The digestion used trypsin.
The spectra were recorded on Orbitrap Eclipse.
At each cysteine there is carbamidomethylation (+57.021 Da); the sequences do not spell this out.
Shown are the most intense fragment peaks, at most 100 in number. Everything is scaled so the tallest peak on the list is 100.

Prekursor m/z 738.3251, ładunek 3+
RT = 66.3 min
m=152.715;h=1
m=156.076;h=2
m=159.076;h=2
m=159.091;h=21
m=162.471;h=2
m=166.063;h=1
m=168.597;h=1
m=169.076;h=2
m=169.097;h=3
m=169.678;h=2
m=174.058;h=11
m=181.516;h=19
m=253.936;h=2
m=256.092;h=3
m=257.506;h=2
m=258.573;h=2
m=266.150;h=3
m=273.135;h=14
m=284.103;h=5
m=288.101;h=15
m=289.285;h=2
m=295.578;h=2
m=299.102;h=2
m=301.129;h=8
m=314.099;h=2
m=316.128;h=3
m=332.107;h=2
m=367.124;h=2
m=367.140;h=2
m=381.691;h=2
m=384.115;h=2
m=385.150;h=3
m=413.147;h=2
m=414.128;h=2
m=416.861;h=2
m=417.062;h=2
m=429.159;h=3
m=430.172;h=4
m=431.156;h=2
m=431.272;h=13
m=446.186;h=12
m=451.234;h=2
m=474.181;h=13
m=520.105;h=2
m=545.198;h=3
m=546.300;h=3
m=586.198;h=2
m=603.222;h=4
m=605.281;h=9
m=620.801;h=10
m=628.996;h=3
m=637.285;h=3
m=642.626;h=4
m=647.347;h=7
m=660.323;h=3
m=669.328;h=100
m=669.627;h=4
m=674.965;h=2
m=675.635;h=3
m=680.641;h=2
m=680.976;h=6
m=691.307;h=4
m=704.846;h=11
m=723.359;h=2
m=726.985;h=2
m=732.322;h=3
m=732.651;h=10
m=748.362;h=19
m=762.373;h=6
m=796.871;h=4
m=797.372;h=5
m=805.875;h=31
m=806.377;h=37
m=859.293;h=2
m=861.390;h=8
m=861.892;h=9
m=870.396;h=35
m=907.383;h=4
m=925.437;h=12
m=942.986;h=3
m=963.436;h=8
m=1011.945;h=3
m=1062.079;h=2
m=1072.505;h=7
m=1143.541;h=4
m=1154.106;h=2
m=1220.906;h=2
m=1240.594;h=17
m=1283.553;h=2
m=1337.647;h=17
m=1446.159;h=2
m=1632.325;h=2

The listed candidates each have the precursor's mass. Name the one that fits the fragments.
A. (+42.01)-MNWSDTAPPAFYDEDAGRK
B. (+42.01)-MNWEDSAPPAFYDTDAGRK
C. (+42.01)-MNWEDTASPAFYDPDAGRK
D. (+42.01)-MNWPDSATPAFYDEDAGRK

B fits best. Count the b and y ions that match: 7 for A, 21 for B, 10 for C and 7 for D.

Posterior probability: 0.99
Identified fragments: int. SA = 159.076 | imm W = 159.091 | int. AP = 169.097 | b1 = 174.058 | int. APP = 266.150 | int. NW-CO = 273.135 | b2 = 288.101 | int. NW = 301.129 | int. EDS-H2O = 314.099 | int. WE = 316.128 | int. EDS = 332.107 | y7^2 = 381.691 | int. WED-H2O = 413.147 | int. NWE = 430.172 | int. WED = 431.156 | y4 = 431.272 | a3 = 446.186 | b3 = 474.181 | int. NWED = 545.198 | y5 = 546.300 | b4-NH3 = 586.198 | b4 = 603.222 | y11^2 = 620.801 | y17^3 = 642.626 | y6 = 647.347 | y12-H2O^2 = 660.323 | y12^2 = 669.328 | y18^3 = 680.641 | int. PPAFYD = 691.307 | y13^2 = 704.846 | prec-H2O^3 = 732.322 | prec-NH3^3 = 732.651 | y14^2 = 748.362 | y7 = 762.373 | y15-H2O^2 = 796.871 | y15-H2O^2 M+1 = 797.372 | y15^2 = 805.875 | y15^2 M+1 = 806.377 | b7-NH3 = 859.293 | y16-H2O^2 = 861.390 | y16-H2O^2 M+1 = 861.892 | y16^2 = 870.396 | y8 = 925.437 | y17^2 = 963.436 | y18-NH3^2 = 1011.945 | y9 = 1072.505 | y10 = 1143.541 | y11 = 1240.594 | y12 = 1337.647